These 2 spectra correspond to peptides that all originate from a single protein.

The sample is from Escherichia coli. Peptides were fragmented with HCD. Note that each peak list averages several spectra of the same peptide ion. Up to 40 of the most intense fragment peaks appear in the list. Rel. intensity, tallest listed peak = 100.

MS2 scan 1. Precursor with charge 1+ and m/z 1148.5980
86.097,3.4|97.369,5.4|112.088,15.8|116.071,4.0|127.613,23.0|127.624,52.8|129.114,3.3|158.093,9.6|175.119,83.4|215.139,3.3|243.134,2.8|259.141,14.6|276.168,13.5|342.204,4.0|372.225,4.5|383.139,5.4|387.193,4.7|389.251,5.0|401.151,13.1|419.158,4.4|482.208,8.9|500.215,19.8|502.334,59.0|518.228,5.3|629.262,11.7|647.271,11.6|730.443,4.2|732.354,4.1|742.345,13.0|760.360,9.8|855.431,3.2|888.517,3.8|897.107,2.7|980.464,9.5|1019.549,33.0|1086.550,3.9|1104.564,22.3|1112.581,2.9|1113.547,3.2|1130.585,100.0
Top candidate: EMGTVELLTR
Confidence in the match: 0.99
Also possible: none found
Peak identities: {"175.119": "y1", "276.168": "y2", "389.251": "y3", "502.334": "y4", "730.443": "y6", "888.517": "y8", "1019.549": "y9", "419.158": "b4", "518.228": "b5", "647.271": "b6", "760.360": "b7", "500.215": "b5-H2O", "629.262": "b6-H2O", "742.345": "b7-H2O", "855.431": "b8-H2O", "732.354": "a7", "1130.585": "precursor-H2O", "215.139": "LT internal", "243.134": "EL internal", "342.204": "VEL internal", "387.193": "GTVE internal", "86.097": "imm(L/I)", "112.088": "imm(R-NH3)", "129.114": "imm(R)"}

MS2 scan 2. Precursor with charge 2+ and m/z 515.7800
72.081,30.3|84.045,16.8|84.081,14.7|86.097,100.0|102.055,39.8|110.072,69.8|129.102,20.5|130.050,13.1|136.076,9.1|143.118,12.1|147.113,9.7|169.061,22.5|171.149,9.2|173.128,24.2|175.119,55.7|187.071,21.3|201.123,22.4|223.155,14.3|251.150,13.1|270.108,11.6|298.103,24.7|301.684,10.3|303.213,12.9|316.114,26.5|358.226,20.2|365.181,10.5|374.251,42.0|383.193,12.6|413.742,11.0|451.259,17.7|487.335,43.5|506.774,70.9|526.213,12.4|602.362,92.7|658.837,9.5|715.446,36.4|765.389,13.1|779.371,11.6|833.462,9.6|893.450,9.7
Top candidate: EGEIDIAKR
Confidence in the match: 0.99
Also possible: none found
Peak identities: {"175.119": "y1", "303.213": "y2", "374.251": "y3", "487.335": "y4", "602.362": "y5", "301.684": "y5(2+)", "715.446": "y6", "358.226": "y6(2+)", "451.259": "y8(2+)", "187.071": "b2", "316.114": "b3", "413.742": "y7-H2O(2+)", "169.061": "b2-H2O", "298.103": "b3-H2O", "526.213": "b5-H2O", "102.055": "a1", "506.774": "precursor-H2O(2+)", "84.045": "imm(E-H2O)", "84.081": "imm(K-NH3)", "86.097": "imm(L/I)"}

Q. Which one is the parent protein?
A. RNA polymerase sigma factor RpoD (rpoD, P00579).

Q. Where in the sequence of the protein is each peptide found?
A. EMGTVELLTR (104-113), EGEIDIAKR (114-122).

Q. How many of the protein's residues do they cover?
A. The peptides include 19 of the 613 residues of the protein (3%).